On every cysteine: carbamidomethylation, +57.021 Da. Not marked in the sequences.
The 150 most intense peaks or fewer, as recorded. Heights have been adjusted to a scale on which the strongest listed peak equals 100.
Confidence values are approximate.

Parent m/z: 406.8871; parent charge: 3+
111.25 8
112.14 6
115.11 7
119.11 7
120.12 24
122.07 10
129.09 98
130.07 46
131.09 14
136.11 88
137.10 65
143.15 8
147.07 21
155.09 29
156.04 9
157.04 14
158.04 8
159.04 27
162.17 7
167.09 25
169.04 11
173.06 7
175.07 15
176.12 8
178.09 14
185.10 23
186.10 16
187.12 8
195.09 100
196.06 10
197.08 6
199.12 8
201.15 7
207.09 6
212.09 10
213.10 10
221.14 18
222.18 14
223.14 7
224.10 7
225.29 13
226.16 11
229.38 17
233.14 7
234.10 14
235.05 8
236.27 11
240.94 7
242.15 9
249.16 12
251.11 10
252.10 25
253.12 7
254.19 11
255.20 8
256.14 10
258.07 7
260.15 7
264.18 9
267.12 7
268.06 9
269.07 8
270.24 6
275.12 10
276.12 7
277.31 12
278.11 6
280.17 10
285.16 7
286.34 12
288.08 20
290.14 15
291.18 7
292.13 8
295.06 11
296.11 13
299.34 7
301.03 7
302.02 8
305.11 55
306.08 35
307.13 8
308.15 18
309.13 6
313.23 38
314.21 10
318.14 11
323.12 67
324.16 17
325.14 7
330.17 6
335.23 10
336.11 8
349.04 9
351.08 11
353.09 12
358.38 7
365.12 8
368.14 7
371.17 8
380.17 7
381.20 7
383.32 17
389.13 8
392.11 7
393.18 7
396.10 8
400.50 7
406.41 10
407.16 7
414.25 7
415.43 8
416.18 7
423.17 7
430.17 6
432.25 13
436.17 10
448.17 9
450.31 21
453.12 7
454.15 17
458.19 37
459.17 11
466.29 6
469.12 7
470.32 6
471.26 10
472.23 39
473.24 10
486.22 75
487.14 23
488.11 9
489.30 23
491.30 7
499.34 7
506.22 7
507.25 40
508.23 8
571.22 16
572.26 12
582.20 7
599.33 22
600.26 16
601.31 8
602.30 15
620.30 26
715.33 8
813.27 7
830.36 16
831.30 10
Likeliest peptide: HGQYLIGHGTK[+8.0142]
Certainty: near certain, 99%
Theoretical neutral mass: 1217.6397 Da
Mass error: -0.2 ppm
Intensity explained: 29%
From protein: Ephrin type-B receptor 4 (EPHB4, P54760)
Observed mass: 1217.639 Da
Order taken from the database: H1-G2
Annotated peaks:
136.11 → immonium Y
155.09 → y1
167.09 → a2
195.09 → b2
254.19 → y5++
256.14 → y2
305.11 → b3-H2O
313.23 → y3
323.12 → b3
432.25 → y4-H2O
450.31 → y4
486.22 → b4
487.14 → b4 13C
507.25 → y5
508.23 → y5 13C
599.33 → b5
620.30 → y6

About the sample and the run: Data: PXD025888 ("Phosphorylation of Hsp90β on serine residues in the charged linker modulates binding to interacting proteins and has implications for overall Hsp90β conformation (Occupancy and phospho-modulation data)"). Sample: Homo sapiens. For these measurements the instrument was Orbitrap Fusion. Expect fragment mass errors of up to 0.5 m/z.